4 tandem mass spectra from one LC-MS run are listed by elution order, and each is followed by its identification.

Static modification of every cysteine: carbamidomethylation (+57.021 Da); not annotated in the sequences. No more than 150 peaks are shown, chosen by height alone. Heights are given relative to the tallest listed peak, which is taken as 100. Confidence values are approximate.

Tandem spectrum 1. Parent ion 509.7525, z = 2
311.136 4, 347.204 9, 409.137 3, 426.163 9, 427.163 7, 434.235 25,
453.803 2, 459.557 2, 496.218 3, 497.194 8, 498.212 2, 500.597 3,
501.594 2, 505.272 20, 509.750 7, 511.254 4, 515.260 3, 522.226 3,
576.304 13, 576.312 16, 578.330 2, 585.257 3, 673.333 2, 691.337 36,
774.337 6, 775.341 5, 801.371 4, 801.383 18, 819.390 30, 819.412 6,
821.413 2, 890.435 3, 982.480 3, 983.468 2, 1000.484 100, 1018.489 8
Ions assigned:
347.204: y3 +ATR
434.235: y4 +S
505.272: y5 +A
576.312: y6 +A
691.337: y7 +D
819.390: y8 +Q
890.435: y9 +A
585.257: b6
673.333: y7-H2O
801.383: y8-H2O
311.136: b3-NH3
426.163: b4-NH3
496.218: b5-H2O
497.194: b5-NH3
509.750: p++
1018.489: p
Putative peptide: QAQDAASATR (99%)
Molecular formula: C39H67N15O17
Precursor mass error: +6.4 ppm
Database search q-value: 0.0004

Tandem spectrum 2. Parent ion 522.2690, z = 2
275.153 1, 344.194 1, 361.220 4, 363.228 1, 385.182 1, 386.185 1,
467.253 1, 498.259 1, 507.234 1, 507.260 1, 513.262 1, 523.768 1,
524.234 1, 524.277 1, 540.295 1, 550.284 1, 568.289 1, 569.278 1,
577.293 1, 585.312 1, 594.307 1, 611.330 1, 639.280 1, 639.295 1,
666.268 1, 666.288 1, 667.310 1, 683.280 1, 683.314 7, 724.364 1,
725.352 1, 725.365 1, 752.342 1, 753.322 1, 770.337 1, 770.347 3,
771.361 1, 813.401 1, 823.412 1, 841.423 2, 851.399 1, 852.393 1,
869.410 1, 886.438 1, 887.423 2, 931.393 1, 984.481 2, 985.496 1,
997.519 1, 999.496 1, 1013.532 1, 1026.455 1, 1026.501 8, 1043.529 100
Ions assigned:
361.220: y3 +SVR
577.293: y5 +TD
724.364: y6 +F
887.423: y7 +Y
568.289: b4
683.314: b5 +D
770.347: b6 +S
869.410: b7 +V
344.194: y3-NH3
550.284: b4-H2O
666.288: b5-NH3
752.342: b6-H2O
753.322: b6-NH3
851.399: b7-H2O
540.295: a4
841.423: a7
513.262: p-H2O++
1043.529: p
725.365: y6 isotope
Putative peptide: RYFTDSVR (90%)
Molecular formula: C46H70N14O14
Precursor mass error: +3.7 ppm
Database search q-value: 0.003

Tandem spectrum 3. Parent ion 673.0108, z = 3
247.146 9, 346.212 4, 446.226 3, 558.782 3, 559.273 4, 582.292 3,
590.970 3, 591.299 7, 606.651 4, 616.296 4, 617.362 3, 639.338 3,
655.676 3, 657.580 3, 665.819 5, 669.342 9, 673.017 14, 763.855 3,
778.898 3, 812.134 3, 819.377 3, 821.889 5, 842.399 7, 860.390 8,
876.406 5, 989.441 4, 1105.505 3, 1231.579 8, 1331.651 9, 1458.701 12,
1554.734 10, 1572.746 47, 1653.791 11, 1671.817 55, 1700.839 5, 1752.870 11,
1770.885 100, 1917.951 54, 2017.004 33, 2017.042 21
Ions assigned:
860.390: y7
989.441: y8 +E
559.273: y9++ +K
1231.579: y10 +N
616.296: y10++
665.819: y11++ +V
1458.701: y12 +Q
1572.746: y13 +N
1671.817: y14 +V
1770.885: y15 +V
590.970: y15+++
1917.951: y16 +F
247.146: b2 +VF
346.212: b3 +V
842.399: y7-H2O
1554.734: y13-H2O
1653.791: y14-H2O
1752.870: y15-H2O
673.017: p+++
Putative peptide: VFVVNQVNKEGQFDEHK (99%)
Molecular formula: C90H137N25O28
Precursor mass error: +2.0 ppm
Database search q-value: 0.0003
From protein: Uncharacterized protein (A0A6M4B9T0)

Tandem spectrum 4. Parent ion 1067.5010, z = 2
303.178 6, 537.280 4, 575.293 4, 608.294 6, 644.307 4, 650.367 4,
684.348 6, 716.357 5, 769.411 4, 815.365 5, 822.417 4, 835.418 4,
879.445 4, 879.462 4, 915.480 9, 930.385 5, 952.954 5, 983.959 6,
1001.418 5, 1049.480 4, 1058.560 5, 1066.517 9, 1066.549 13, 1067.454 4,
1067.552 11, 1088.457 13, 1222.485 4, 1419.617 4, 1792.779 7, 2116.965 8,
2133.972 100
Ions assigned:
303.178: y3 +GAR
537.280: y5 +YA
815.365: y7 +DY
930.385: y8 +D
1001.418: y9 +A
1088.457: y10 +S
1419.617: y13 +SLM
915.480: b9
2133.972: p
Putative peptide: ETLQATASLMSADDYYAGAR (90%)
Molecular formula: C90H140N24O34S
Precursor mass error: +8.9 ppm
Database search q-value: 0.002

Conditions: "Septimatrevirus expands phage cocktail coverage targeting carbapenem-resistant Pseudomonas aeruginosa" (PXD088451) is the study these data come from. Cleaved with trypsin. Instrument for these spectra: timsTOF HT.